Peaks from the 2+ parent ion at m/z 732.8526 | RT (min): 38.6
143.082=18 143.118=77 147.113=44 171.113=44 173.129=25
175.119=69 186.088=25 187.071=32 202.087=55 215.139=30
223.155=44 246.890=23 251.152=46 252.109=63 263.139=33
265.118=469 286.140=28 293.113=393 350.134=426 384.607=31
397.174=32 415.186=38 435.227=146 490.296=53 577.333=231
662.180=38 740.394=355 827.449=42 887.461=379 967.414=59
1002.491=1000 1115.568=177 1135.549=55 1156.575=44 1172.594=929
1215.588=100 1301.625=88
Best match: YEGIDFYSTITR (0.99)
Calculated mass: 1463.6933 Da
Precursor error: -1.8 ppm
Cleavages seen: 9 of 11
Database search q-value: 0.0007
Neutral mass: 1463.691 Da
Assignments:
mz,ion
1002.491,y8
1172.594,y10
265.118,a2
350.134,b3
293.113,b2
887.461,y7
740.394,y6
577.333,y5
1115.568,y9
435.227,y7-H2O^2
1301.625,y11
143.118,internal GI-CO
175.119,y1
490.296,y4
171.113,internal GI
415.186,internal EGID
187.071,internal EG
215.139,internal TI
286.140,internal GID

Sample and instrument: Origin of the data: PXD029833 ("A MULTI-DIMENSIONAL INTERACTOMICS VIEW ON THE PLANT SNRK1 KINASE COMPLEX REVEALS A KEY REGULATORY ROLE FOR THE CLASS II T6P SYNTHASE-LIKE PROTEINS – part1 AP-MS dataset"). Organism of origin: Arabidopsis thaliana. Proteins were proteolysed with trypsin.